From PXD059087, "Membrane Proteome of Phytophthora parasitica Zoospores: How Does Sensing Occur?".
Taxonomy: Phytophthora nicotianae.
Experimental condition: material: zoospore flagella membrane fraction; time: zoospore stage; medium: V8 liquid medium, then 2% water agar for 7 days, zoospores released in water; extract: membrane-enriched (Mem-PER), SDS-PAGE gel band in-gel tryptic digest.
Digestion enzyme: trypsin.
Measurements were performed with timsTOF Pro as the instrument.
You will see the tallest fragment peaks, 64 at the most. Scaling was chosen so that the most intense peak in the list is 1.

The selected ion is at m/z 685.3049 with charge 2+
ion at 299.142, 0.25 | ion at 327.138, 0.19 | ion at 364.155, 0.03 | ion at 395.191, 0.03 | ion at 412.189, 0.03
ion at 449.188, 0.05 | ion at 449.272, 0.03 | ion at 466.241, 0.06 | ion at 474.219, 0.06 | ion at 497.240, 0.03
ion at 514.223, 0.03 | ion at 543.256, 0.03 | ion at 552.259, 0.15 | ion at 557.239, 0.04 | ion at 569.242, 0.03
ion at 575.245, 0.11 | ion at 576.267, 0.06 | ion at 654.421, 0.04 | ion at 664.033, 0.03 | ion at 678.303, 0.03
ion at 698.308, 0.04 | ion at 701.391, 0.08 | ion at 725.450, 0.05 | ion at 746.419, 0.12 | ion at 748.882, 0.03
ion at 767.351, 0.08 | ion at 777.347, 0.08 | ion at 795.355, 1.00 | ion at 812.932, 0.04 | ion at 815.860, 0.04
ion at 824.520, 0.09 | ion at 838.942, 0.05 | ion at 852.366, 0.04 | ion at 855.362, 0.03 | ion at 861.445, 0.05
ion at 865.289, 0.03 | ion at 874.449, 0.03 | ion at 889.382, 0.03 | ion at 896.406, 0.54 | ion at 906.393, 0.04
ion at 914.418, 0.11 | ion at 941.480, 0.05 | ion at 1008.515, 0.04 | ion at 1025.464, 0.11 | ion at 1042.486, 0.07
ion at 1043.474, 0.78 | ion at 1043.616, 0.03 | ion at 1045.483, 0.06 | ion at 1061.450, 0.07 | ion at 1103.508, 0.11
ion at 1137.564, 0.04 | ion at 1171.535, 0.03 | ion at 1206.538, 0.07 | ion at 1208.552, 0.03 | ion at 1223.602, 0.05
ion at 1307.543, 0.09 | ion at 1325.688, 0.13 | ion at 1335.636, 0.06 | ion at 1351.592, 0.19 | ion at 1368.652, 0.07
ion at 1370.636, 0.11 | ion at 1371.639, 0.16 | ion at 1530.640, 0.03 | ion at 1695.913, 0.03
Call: YYFTPSDDSFK (confidence 99%)
Formula: C65H84N12O21 | Calculated monoisotopic mass: 1368.5874 Da | Intensity explained: 50% | Bond coverage: 5 of 10 | Order taken from the database: S6-K11
Labelled peaks: y7 = 795.36 | y9 = 1043.47 | y8 = 896.41 | a2 = 299.14 | b2 = 327.14 | y9-H2O = 1025.46 | y7-H2O = 777.35 | y10 = 1206.54 | y6 = 698.31 | b4-H2O = 557.24 | int YFT = 412.19